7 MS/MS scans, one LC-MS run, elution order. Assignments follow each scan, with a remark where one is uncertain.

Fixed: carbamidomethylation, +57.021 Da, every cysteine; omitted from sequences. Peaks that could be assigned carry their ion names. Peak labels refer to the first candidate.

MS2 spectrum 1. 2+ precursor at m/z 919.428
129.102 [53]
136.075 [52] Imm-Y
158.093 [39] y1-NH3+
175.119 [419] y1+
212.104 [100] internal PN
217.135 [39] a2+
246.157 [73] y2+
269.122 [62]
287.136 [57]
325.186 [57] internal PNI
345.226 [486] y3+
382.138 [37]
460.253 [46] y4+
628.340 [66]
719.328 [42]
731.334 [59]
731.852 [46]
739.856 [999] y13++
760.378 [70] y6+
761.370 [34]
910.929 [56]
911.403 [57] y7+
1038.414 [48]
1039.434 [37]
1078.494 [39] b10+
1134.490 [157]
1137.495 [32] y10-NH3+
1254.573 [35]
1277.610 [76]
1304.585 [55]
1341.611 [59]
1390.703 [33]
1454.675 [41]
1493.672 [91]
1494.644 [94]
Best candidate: IMDPNIVGSEHYDVAR with a sodium ion in place of a proton (+21.982 Da); the site is not settled
Certainty: 40%

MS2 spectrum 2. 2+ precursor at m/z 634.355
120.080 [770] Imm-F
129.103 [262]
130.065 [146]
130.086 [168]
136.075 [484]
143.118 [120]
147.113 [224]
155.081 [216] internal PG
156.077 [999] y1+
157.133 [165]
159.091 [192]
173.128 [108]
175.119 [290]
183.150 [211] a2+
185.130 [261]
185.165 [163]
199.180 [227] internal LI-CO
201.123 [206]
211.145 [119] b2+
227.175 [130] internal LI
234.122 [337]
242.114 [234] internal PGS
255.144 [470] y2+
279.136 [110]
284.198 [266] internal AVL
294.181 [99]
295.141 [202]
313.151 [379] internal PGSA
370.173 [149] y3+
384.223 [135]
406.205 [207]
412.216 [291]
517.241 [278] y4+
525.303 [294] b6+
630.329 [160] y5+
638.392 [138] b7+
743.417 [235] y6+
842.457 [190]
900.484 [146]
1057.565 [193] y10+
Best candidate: IPGSAVLIFDVH
Certainty: 99%
Modified residues: none | Intensity explained: 55% | Bond coverage: 7 of 11

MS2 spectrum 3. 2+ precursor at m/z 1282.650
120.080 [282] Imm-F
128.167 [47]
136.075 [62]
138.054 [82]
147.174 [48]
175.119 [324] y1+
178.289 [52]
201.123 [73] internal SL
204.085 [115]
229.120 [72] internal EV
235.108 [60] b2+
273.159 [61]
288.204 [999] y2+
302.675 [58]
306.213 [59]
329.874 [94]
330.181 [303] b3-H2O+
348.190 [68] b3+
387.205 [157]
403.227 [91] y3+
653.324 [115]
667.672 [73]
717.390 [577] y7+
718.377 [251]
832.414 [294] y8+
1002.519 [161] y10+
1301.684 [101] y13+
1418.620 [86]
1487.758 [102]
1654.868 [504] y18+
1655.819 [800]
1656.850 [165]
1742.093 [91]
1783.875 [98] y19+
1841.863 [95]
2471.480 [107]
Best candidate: FSLFGLGGEPAGGAAEVAVDGGTVDLR with an M+2 precursor
Certainty: 90%
Modified residues: none | Intensity explained: 60% | Bond coverage: 11 of 26

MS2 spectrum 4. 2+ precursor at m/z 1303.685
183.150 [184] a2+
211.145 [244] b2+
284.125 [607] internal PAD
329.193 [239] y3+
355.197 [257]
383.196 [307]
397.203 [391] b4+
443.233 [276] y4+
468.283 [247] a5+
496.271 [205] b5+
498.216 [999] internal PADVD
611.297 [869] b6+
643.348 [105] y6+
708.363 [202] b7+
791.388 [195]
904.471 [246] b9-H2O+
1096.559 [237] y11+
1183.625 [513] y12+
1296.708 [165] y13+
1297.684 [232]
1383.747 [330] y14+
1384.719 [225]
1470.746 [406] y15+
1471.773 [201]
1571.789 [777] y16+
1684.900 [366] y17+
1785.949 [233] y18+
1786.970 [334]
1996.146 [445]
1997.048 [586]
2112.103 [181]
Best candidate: IPADVDPLTITSSLSSD(-h2o)GVLTVNGPR
Certainty: 80%
Alternative assignments: IPADVDPLTITSSLSS(-h2o)DGVLTVNGPR, probability 5%
The fragments leave the site open.

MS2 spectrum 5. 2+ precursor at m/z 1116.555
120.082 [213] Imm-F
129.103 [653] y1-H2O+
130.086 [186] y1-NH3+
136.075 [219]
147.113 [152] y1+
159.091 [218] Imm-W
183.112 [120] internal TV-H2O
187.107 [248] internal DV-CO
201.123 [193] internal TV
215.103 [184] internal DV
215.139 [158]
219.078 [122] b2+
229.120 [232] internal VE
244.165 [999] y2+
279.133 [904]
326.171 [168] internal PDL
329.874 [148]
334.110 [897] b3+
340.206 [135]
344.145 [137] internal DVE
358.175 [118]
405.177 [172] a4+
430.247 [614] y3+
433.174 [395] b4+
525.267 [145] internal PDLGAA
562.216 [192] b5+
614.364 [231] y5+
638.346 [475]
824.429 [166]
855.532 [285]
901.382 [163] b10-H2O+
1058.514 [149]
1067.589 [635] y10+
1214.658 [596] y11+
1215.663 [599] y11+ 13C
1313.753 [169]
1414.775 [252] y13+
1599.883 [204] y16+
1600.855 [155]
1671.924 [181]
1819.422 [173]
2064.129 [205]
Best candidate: MSDVEAGGATVFPDLGAAIWPK
Certainty: 99%
Modified residues: none | Intensity explained: 71% | Bond coverage: 12 of 21

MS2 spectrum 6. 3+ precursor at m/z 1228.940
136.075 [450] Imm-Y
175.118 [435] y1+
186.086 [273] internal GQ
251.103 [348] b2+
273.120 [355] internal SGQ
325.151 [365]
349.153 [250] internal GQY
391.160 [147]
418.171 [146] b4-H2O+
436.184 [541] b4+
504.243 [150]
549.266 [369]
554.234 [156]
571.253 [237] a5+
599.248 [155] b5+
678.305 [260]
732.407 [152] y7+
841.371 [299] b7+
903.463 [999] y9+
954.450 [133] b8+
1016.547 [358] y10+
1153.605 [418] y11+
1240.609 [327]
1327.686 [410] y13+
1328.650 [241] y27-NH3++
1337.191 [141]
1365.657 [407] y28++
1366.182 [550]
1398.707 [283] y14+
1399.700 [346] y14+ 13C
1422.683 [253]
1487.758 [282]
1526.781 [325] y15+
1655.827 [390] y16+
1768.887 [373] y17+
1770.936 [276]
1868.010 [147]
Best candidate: YSGQYLELGGAIDSGAAYVLEQASSHIGNSTQAAVR with an M+1 precursor
Certainty: 90%
Modified residues: none | Intensity explained: 71% | Bond coverage: 15 of 35

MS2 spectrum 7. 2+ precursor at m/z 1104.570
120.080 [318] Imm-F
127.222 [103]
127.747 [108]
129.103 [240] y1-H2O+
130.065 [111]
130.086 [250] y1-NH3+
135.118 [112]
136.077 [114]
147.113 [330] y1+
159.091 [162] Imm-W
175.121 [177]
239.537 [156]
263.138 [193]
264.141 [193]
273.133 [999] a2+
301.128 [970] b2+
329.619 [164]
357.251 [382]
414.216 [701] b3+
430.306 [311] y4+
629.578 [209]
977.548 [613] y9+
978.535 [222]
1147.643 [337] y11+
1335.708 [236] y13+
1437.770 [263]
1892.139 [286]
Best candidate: NWIEEVTGMGIGTNFQLGLK with an M+1 precursor
Certainty: 90%
Modified residues: none | Intensity explained: 66% | Bond coverage: 7 of 19

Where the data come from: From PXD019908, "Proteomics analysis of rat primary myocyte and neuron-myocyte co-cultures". Sample: Rattus norvegicus. The sample: material: neonatal cardiomyocyte and sympathetic neuron co-culture cells; treatment: co-culture with sympathetic stellate neurons. Proteolysis: trypsin. Acquired on Q Exactive.